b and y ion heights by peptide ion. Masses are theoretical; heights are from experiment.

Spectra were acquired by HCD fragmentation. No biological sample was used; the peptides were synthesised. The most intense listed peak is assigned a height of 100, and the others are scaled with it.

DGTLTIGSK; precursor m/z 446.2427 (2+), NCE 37
147.113 43 y1
173.056 18 b2
234.145 28 y2
274.103 14 b3
291.166 100 y3
404.250 39 y4
505.298 67 y5
618.382 30 y6
719.430 6 y7

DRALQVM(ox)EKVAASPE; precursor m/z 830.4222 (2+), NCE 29
245.113 38 y2
272.135 1 b2
332.145 11 y3
343.172 1 b3
456.257 3 b4
474.219 1 y5
584.315 5 b5
593.816 5 b10^2+
629.335 5 b11^2+
664.853 3 b12^2+
683.383 8 b6
701.383 1 y7
708.369 8 b13^2+
756.896 2 b14^2+
772.909 2 y14^2+
830.419 100 b7
959.461 5 b8
1087.556 2 b9
1186.625 3 b10
1257.662 1 b11
1328.699 2 b12
1415.731 3 b13

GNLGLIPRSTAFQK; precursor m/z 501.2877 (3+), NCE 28
147.113 6 y1
172.072 30 b2
275.171 2 y2
285.156 5 b3
419.233 4 y7^2+
422.240 2 y3
467.759 24 y8^2+
493.277 1 y4
524.301 34 y9^2+
580.843 31 y10^2+
609.354 100 y11^2+
665.896 38 y12^2+
934.510 6 y8

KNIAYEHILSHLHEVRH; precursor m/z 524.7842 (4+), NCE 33
156.077 100 y1
243.145 10 b2
270.648 31 y4^2+
312.178 10 y2
339.178 72 y5^2+
356.229 8 b3
395.720 31 y6^2+
411.246 44 y3
414.235 10 y10^3+
427.266 8 b4
428.719 44 b7^2+
459.921 26 y11^3+
464.249 21 y7^2+
485.261 5 b8^2+
502.936 5 y12^3+
507.765 26 y8^2+
519.616 3 b13^3+
540.289 79 y4
557.290 13 y13^3+
564.307 51 y9^2+
580.969 23 y14^3+
585.319 5 b10^2+
590.330 10 b5
618.664 8 y15^3+
620.849 46 y10^2+
653.849 8 b11^2+
656.678 8 y16^3+
677.348 54 y5
689.379 26 y11^2+
719.372 13 b6
753.900 10 y12^2+
790.432 18 y6
835.432 13 y13^2+
856.431 8 b7
870.950 21 y14^2+
927.491 8 y7
1014.523 10 y8
1127.607 8 y9